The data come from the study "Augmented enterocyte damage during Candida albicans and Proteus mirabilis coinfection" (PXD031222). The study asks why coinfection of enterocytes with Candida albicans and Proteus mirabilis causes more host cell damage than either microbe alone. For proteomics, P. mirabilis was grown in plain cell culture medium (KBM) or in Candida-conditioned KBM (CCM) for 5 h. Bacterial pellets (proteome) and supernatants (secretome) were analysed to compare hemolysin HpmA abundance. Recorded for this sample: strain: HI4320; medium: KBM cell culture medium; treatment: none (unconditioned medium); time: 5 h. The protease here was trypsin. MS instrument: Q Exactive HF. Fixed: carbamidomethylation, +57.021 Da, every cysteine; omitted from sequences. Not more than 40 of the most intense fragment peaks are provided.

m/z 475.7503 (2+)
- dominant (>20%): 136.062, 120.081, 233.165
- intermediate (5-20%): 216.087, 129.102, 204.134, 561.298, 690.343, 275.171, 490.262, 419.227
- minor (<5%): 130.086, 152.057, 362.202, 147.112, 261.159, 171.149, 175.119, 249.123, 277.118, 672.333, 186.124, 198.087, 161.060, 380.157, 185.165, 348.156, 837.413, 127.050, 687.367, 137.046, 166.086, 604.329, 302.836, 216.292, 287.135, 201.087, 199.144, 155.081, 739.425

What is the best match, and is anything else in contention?
LFEAAGSAGK (confidence 99%)

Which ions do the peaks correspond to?
120.081 immonium F; 129.102 y1-18; 130.086 y1-17; 147.112 y1; 186.124 y2-18; 201.087 int EA; 204.134 y2; 233.165 a2; 249.123 int FE-28; 261.159 b2; 275.171 y3; 277.118 int FE; 287.135 int AAGS; 348.156 int FEA; 362.202 y4; 419.227 y5; 490.262 y6; 561.298 y7; 672.333 y8-18; 690.343 y8; 837.413 y9